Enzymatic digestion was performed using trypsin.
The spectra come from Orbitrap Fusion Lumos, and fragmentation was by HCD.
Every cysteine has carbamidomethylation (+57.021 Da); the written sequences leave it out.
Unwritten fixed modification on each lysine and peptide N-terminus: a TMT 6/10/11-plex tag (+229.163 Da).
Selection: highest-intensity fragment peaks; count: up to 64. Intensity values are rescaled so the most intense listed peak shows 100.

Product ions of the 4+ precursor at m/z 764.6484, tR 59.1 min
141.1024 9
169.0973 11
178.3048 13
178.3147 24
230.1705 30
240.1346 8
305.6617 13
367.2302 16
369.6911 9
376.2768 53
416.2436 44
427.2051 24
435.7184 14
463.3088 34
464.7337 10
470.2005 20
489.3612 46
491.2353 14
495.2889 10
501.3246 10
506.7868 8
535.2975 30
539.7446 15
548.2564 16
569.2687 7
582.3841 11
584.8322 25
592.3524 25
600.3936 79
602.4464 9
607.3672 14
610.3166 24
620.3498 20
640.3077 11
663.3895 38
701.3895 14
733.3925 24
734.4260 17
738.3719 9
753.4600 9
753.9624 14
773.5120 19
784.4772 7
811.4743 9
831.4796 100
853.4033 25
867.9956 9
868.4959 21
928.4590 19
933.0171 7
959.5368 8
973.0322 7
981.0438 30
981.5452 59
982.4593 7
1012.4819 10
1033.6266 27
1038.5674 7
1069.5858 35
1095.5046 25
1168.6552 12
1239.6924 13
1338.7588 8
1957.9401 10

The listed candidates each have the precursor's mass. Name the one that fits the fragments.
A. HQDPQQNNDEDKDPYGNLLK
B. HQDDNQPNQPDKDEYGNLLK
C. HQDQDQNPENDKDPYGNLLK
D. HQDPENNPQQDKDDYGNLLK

Answer: C, HQDQDQNPENDKDPYGNLLK.

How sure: high, 99%
Fragment ions: tag ion (230.1705); b3 2+ (305.6617); b1 (367.2302); b4 2+ (369.6911); y1 (376.2768); b5 2+ (427.2051); y2 (489.3612); b6 2+ (491.2353); b2 (495.2889); b7-NH3 2+ (539.7446); b7 2+ (548.2564); y3 (602.4464); b3 (610.3166); b4 (738.3719); y9 2+ (753.4600); y9 2+ isotope (753.9624); y5 (773.5120); b5 (853.4033); y11 2+ (867.9956); internal-PENDKD (928.4590); y13 2+ (981.0438); y13 2+ isotope (981.5452); y7 (1033.6266); b7 (1095.5046)
Likely also present: LASVPSGGGGGVAVASATSGGGGGGGAPAAESK, charge 4, m/z 764.90; its peaks: y2 (463.3088); b3 (501.3246); y3 (592.3524); b4 (600.3936); y4 (663.3895); y5 (734.4260); b6 (784.4772); y6 (831.4796); y8 (959.5368); b11 (1069.5858); b12 (1168.6552); b13 (1239.6924); b14 (1338.7588)